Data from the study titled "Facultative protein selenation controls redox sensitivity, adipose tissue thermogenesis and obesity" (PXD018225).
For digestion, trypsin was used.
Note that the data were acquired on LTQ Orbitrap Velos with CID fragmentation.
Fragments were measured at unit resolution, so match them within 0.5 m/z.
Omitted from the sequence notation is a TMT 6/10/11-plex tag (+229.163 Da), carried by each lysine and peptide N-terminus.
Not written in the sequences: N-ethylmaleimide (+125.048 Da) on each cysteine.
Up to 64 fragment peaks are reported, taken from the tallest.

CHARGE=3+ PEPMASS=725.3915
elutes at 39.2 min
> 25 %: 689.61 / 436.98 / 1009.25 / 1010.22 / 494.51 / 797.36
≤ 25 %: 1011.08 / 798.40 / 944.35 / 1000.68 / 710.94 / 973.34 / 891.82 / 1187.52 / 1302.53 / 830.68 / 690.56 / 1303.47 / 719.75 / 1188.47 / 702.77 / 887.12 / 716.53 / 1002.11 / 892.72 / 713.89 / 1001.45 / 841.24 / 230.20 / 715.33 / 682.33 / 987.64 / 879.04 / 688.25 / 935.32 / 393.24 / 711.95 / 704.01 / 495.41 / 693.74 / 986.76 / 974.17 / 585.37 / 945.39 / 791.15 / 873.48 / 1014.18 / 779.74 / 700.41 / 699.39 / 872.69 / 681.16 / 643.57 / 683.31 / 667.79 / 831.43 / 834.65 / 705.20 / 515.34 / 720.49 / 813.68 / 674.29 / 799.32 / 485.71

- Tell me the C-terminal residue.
  Arginine, R.

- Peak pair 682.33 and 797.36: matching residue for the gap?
  The distance between the peaks is 115.03, which fits the residue mass of aspartate (D), 115.03.

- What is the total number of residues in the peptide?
  14 amino acid residues.

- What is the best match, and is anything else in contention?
  YTTSDFQDDKLNIR (almost certain)

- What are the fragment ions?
  515.34 (y4); 872.69 (y5); 436.98 (y5++); 987.64 (y6); 494.51 (y6++); 689.61 (y9++); 891.82 (y13++); 393.24 (b1); 682.33 (b4); 797.36 (b5); 944.35 (b6); 1187.52 (b8); 1302.53 (b9); 830.68 (b10++); 887.12 (b11++); 1000.68 (b13++); 585.37 (b8-H2O++); 719.75 (precursor-H2O+++); 798.40 (b5 M+1); 945.39 (b6 M+1); 1188.47 (b8 M+1); 1303.47 (b9 M+1)

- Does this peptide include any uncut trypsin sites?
  1 in total, after K10.

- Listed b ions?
  b1, b4, b5, b6, b8, b9, b10, b11 and b13.